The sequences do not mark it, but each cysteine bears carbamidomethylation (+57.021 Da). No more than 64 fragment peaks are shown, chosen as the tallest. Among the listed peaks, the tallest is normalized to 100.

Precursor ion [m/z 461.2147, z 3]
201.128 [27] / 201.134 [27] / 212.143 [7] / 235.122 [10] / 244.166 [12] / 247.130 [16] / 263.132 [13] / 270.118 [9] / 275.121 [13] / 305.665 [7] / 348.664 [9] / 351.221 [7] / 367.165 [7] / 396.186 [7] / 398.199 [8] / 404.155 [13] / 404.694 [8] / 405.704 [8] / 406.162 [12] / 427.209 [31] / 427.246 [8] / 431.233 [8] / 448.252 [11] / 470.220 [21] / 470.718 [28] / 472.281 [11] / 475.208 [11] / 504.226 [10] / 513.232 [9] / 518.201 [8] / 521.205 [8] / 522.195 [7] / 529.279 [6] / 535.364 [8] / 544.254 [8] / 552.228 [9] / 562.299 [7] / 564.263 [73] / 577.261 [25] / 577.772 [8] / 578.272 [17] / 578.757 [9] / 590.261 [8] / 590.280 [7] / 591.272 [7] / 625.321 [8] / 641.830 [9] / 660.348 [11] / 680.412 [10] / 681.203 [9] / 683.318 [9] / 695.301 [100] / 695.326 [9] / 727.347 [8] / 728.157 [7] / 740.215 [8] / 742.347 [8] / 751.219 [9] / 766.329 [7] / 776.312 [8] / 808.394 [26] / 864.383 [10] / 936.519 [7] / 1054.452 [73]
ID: DIVN(+0.98)MLMHHDR (confidence 0.99)
Chemical formula: C57H92N18O18S2
Theoretical neutral mass: 1380.6278 Da
Precursor error: -4.0 ppm
Matched intensity: 42%
Cleavages seen: 7 of 10
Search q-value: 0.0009
Neutral mass: 1380.622 Da
Stretches of unproven order: D1-I2, H9-R11
Ions assigned: y3 (427.209), y4 (564.263), y5 (695.301), y6 (808.394), y6^2 (404.694), y7^2 (470.220), y8 (1054.452), y9^2 (577.261), y6-17^2 (396.186), internal-MHH (406.162), internal-MLMH (513.232)

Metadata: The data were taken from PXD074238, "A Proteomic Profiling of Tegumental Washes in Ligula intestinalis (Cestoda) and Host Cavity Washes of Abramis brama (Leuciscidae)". The sample: extract: PBS wash with protease inhibitors. Enzyme used for proteolysis: trypsin. Which instrument? timsTOF Pro.